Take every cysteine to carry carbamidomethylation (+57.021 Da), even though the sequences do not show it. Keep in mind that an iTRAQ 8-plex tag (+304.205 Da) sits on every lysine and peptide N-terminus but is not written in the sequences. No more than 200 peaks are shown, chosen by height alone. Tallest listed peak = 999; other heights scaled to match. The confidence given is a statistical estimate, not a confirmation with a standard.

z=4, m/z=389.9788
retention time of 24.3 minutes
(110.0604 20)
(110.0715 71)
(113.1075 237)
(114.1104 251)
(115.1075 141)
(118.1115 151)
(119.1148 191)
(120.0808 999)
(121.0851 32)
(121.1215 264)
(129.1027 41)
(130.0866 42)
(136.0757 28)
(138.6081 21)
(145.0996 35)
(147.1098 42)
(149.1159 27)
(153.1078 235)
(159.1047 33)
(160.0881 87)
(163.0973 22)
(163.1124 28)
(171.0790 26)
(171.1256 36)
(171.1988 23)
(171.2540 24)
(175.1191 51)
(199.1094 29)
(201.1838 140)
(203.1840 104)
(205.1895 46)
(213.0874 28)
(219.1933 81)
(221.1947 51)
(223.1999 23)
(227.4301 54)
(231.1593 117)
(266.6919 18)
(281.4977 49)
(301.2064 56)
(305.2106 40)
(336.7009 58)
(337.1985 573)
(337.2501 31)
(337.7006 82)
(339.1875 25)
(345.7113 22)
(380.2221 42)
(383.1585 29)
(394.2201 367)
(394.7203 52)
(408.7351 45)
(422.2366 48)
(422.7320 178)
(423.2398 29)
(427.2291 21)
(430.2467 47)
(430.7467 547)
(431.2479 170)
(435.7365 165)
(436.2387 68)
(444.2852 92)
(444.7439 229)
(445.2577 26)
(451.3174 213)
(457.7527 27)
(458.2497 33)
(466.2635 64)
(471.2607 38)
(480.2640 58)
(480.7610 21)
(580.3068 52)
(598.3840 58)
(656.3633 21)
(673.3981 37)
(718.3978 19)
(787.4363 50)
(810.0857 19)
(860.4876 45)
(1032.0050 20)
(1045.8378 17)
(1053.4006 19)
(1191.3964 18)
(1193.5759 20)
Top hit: RPDNTAFK
Estimated confidence: firm, 99%
Modified residues: only the fixed ones | Calculated monoisotopic mass: 1555.8932 Da | Explained intensity: 44% | Bonds covered: 6 of 7 | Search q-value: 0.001
Assigned peaks:
113.1075,reporter
114.1104,reporter
115.1075,reporter
118.1115,reporter
119.1148,reporter
121.1215,reporter
231.1593,b1++
305.2106,whole tag
337.1985,b3++
337.7006,b3++ iso1
394.2201,b4++
394.7203,b4++ iso1
435.7365,b5-H2O++
436.2387,b5-H2O++ iso1
444.7439,b5++
451.3174,y1
471.2607,b6-H2O++
480.2640,b6++
480.7610,b6++ iso1
598.3840,y2
656.3633,b3-NH3
673.3981,b3
787.4363,b4

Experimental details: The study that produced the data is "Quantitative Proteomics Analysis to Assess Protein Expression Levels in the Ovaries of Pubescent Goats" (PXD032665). In terms of species, the sample is from Capra hircus. Recorded for this sample: strain: Anhui white goat; material: ovary; itraq mix: prepubertal and pubertal ovaries. The peptides come from proteins digested with trypsin. Acquisition was done on Q Exactive HF.